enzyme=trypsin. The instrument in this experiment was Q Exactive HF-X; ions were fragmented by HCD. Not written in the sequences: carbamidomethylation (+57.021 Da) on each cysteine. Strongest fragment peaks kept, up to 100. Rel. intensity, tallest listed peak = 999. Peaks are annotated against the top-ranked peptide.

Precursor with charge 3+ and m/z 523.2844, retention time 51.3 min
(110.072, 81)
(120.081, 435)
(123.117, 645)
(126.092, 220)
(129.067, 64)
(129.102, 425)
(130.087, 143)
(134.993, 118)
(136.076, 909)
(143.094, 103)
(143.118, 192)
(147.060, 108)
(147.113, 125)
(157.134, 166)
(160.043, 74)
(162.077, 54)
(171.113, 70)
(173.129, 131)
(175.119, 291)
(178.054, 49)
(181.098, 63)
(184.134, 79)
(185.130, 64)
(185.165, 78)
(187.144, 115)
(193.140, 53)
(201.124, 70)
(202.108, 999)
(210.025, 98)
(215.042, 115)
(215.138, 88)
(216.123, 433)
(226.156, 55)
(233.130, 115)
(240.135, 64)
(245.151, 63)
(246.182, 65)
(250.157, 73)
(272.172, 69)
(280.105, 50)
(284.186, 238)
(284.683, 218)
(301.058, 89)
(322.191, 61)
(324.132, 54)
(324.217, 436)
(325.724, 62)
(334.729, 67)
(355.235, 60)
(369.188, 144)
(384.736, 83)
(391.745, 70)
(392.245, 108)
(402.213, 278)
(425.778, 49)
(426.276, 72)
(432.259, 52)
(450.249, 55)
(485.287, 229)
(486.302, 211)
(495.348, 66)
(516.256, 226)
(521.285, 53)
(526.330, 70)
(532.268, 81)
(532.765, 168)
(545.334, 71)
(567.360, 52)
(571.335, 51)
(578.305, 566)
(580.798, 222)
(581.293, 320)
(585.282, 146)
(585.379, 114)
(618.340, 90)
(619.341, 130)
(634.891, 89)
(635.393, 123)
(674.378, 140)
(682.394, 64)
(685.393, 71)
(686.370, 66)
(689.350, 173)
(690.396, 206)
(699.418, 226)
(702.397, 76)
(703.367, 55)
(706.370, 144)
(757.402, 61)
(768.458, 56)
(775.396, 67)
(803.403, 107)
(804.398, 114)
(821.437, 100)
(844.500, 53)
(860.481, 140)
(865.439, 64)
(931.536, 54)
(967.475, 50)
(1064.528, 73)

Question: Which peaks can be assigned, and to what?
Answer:
- F immonium, 120.081
- Y immonium, 136.076
- y1, 175.119
- b2, 226.156
- b5-H2O(2+), 284.186
- b5-NH3(2+), 284.683
- y2, 322.191
- y3, 450.249
- b4, 486.302
- y4, 521.285
- b5-H2O, 567.360
- y5, 578.305
- b5, 585.379
- b6-NH3, 682.394
- y6-NH3, 689.350
- b6, 699.418
- y6, 706.370

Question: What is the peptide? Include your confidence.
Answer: KPFLVNYQGAQFR
Conf.: very high

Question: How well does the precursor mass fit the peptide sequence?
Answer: The error is +0.4 ppm, given a calculated m/z of 523.2842.

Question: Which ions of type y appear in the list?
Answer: y1, y2, y3, y4, y5 and y6.